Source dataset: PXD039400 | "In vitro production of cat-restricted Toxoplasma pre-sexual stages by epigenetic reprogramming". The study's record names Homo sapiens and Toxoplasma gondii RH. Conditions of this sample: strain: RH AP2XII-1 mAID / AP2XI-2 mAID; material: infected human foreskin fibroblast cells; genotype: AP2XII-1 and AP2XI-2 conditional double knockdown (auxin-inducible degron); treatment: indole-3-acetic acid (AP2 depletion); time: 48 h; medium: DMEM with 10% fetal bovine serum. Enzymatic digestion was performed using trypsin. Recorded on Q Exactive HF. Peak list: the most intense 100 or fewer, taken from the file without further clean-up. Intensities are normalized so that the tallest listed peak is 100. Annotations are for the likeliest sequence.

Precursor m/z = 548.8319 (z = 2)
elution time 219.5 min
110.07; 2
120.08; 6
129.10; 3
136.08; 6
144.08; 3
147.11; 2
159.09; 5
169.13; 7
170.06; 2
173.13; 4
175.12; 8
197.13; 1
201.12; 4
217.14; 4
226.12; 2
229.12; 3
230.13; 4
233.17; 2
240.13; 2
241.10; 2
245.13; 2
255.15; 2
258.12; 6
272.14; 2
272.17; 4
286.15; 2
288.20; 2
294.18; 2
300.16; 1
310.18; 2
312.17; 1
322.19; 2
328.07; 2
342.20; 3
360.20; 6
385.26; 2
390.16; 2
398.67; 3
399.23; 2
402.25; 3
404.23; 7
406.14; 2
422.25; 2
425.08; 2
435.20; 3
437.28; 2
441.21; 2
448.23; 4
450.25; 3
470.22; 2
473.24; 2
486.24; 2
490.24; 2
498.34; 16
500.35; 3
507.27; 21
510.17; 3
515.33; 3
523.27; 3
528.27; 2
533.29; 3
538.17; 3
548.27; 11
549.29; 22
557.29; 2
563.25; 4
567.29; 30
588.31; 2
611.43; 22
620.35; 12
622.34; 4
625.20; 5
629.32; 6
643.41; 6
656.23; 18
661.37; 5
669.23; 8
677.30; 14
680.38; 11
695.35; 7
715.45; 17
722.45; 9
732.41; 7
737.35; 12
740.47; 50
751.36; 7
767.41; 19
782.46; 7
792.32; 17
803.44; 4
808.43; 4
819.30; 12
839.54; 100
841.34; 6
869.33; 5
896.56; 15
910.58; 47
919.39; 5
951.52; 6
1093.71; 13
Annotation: [(175.12, "y1 +R"), (272.17, "y2 +P"), (385.26, "y3 +L"), (498.34, "y4 +L"), (611.43, "y5 +I"), (740.47, "y6 +E"), (839.54, "y7 +V"), (910.58, "y8 +A"), (258.12, "b2 +WA"), (486.24, "b4 +VE"), (255.15, "y2-17"), (722.45, "y6-18"), (230.13, "a2"), (300.16, "internal-AVE"), (342.20, "internal-VEI"), (159.09, "immonium W")]
Peptide candidates:
1) WAVEILLPR [0.99]
Modified residues: none
Calculated mass: 1095.6441 Da
Precursor error: +4.7 ppm
Bonds covered: 8 of 8
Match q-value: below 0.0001